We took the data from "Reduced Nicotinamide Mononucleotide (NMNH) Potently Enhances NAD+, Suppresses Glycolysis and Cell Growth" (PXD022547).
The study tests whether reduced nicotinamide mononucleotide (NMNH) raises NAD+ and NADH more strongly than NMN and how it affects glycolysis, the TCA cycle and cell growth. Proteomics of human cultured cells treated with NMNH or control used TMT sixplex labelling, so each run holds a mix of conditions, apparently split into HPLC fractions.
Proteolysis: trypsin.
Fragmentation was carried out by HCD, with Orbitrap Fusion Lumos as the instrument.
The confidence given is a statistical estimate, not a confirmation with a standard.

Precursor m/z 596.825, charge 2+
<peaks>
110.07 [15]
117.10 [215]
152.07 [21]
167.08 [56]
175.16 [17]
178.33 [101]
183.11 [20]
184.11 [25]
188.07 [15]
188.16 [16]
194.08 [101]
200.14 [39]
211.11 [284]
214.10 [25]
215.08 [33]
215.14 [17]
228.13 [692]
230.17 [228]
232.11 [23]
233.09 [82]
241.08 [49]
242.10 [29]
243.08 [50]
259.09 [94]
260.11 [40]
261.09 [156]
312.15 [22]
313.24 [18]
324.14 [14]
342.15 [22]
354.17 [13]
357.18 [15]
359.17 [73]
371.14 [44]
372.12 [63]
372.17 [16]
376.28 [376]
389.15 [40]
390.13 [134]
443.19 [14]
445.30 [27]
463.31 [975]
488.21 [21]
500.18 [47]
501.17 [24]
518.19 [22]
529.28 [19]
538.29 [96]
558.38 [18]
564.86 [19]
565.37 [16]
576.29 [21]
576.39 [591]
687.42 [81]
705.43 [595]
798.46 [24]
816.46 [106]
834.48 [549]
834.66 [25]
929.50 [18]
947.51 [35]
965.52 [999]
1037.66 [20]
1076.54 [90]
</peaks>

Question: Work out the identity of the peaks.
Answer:
376.28  y1 +K(tmt)
463.31  y2 +S
576.39  y3 +L
705.43  y4 +E
834.48  y5 +E
965.52  y6 +M
228.13  b2 +VQ
359.17  b3 +M
488.21  b4 +E
445.30  y2-H2O
558.38  y3-H2O
687.42  y4-H2O
816.46  y5-H2O
947.51  y6-H2O
1076.54  y7-NH3
538.29  y7-H2O++
211.11  b2-NH3
342.15  b3-NH3
200.14  a2
232.11  int(QM-CO)
233.09  int(ME-CO)
241.08  int(EE-H2O)
243.08  int(ME-H2O)
259.09  int(EE)
260.11  int(QM)
261.09  int(ME)
371.14  int(QME-H2O)
372.12  int(MEE-H2O)
389.15  int(QME)
390.13  int(MEE)
518.19  int(QMEE)
230.17  whole tag

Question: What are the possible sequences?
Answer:
* VQMEELSK(tmt), 0.99

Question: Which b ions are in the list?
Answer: b2, b3 and b4.

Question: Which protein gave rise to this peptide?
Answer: Plectin (PLEC, Q15149), residues 2372 to 2379.